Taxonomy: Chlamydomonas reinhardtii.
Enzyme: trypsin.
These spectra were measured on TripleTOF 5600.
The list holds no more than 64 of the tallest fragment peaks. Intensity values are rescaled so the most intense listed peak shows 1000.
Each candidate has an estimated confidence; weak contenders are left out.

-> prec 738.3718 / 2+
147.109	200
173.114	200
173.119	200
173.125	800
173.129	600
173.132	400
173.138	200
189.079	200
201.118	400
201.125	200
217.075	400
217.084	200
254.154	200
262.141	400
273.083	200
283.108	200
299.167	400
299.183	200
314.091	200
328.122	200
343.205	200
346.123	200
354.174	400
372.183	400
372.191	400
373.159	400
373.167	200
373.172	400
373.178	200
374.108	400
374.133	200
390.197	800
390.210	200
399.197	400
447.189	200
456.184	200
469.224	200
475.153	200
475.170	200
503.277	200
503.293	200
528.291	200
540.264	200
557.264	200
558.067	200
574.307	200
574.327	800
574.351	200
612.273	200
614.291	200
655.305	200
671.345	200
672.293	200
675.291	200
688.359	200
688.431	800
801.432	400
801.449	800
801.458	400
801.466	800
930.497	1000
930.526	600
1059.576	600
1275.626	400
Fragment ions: 262.141 -> y2 +DK, 390.197 -> y3 +Q, 503.277 -> y4 +I, 574.327 -> y5 +A, 688.359 -> y6 +N, 801.449 -> y7 +I, 930.497 -> y8 +E, 1275.626 -> y11 +TDE, 201.125 -> b2 +SL, 675.291 -> b6, 372.191 -> y3-H2O, 373.172 -> y3-NH3, 671.345 -> y6-NH3, 173.129 -> a2, 475.170 -> int. TDEE
Candidates, best first:
  SLTDEEINAIQDK [0.99]
Modifications: none | Calculated mass: 1474.7151 Da | Precursor mass error: +9.4 ppm | Bonds covered: 8 of 12 | Measured neutral mass: 1474.729 Da | Order not shown by the fragments: S1-L2, T3-E5, D12-K13